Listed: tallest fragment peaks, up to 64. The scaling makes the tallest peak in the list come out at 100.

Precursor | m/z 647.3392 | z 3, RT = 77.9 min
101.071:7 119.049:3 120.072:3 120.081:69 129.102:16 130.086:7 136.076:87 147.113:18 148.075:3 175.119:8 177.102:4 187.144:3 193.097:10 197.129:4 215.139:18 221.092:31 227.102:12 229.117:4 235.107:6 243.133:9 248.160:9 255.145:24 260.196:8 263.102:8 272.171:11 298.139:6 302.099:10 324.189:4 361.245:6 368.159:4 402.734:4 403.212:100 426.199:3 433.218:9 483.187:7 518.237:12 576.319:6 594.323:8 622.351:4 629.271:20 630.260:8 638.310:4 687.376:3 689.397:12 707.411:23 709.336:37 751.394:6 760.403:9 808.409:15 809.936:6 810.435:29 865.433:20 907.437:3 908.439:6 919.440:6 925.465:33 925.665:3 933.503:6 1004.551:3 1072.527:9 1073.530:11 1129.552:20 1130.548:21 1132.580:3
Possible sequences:
  IIHETLPEAQVGC(+57.02)MLTK	high, 99%
Elemental formula: C84H142N22O26S2 | Error: +2.6 ppm | Share of listed intensity explained: 20% | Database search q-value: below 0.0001 | Protein match: Beta-glucosidase (BSQ49_01115, A0A3S6QRS7) | Neutral mass: 1938.996 Da | Order not shown by the fragments: I1-T5, A9-Q10, G12-M14
Peak labels: y1 at 147.113, y2 at 248.160, y3 at 361.245, y6 at 709.336, y7 at 808.409, b5 at 594.323, b6 at 707.411, b7^2+ at 402.734, b8 at 933.503, y1-H2O at 129.102, y1-NH3 at 130.086, y8-NH3 at 919.440, b5-H2O at 576.319, b6-H2O at 689.397, Q immonium at 101.071
Likely interfering peptide: YGFDTSNTFIK, charge 2, m/z 646.81; its peaks: b2 at 221.092, y2 at 260.196, b3 at 368.159, b4 at 483.187, y5 at 622.351, y7 at 810.435, y8 at 925.465, y9 at 1072.527, y10 at 1129.552

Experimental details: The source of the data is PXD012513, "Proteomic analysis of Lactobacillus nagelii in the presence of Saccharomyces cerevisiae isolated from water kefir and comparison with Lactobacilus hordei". Experimental condition: organism: Liquorilactobacillus hordei; strain: TMW 1.1822; material: whole culture cells; treatment: none (single culture); time: 10 hour; medium: water kefir medium. Protease used: trypsin. Fragmentation by HCD; spectra measured on Q Exactive HF.